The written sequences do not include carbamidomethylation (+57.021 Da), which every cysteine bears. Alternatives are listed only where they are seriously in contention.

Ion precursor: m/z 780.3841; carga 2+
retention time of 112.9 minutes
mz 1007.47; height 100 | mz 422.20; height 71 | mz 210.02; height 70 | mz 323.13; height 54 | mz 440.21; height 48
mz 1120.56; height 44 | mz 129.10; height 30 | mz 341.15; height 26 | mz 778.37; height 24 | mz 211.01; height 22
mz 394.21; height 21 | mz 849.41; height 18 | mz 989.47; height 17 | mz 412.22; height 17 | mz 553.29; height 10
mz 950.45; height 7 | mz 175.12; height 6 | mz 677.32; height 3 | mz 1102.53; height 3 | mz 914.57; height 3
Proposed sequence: (pyro)-QGATVIGTATSASGAER, very strong
Modified residues: cyclisation to pyroglutamate on the N-terminus
Chemical formula: C63H106N20O26
Observed mass: 1558.754 Da
Order taken from the database: Q1-T4, S11-E16
Matched peaks:
mz 1007.47; height 100; id y11 | mz 422.20; height 71; id b5-18 | mz 210.02; height 70; id ? | mz 323.13; height 54; id b4-18 | mz 440.21; height 48; id b5
mz 1120.56; height 44; id y12 | mz 129.10; height 30; id ? | mz 341.15; height 26; id b4 | mz 778.37; height 24; id y8 | mz 211.01; height 22; id ?
mz 394.21; height 21; id ? | mz 849.41; height 18; id y9 | mz 989.47; height 17; id y11-18 | mz 412.22; height 17; id a5 | mz 553.29; height 10; id b6
mz 950.45; height 7; id y10 | mz 175.12; height 6; id y1 | mz 677.32; height 3; id y7 | mz 1102.53; height 3; id ? | mz 914.57; height 3; id ?

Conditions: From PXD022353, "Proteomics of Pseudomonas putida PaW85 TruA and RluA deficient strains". The sample under study is from Pseudomonas putida KT2440. The sample: strain: PaW85 (KT2440 isogenic); material: whole cells; genotype: wild type; medium: M9 glucose + casamino acids; time: mid-log phase. Protein cleavage by trypsin. Instrument for these spectra: LTQ Orbitrap XL.